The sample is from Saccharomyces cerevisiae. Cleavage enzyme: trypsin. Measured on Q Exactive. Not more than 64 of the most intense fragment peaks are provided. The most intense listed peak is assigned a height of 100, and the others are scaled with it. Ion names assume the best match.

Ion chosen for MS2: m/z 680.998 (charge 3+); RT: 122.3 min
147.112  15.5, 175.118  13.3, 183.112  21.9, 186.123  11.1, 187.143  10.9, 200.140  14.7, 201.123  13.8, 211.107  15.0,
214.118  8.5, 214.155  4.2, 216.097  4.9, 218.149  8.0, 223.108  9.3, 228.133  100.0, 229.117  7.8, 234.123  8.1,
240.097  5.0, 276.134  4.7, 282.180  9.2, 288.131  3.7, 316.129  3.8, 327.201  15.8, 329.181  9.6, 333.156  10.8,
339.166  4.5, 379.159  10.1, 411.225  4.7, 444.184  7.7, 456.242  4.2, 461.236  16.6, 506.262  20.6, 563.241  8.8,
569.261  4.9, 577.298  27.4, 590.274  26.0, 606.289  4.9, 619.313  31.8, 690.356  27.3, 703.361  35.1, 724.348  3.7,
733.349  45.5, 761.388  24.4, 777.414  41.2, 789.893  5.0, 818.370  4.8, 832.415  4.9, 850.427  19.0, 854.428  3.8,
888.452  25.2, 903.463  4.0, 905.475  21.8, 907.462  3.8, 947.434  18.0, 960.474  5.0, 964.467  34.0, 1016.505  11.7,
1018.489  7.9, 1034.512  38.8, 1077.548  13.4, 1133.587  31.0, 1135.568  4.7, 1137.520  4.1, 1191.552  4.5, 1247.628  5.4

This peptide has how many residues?
The peptide is 17 residues long.

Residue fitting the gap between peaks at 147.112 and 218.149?
Taking the difference yields 71.037, in agreement with alanine (A), residue mass 71.037.

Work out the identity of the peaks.
- y1, 147.112
- y2-18, 200.140
- y2-17, 201.123
- y2, 218.149
- a2, 223.108
- y3-18, 329.181
- b3, 379.159
- y4, 461.236
- y5, 590.274
- b5, 606.289
- y6, 703.361
- b7-18, 818.370
- y7-18, 832.415
- y7, 850.427
- y8-17, 947.434
- y8, 964.467
- y9, 1077.548
- b10, 1191.552

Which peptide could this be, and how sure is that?
YSQLNTEQINFLENEAK
Confidence in the match: 0.99

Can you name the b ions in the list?
b3, b5 and b10.

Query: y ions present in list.
y1, y2, y4, y5, y6, y7, y8 and y9.

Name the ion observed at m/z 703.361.
The signal at m/z 703.361 is annotated y6: the last 6 residues (LENEAK), charge 1+.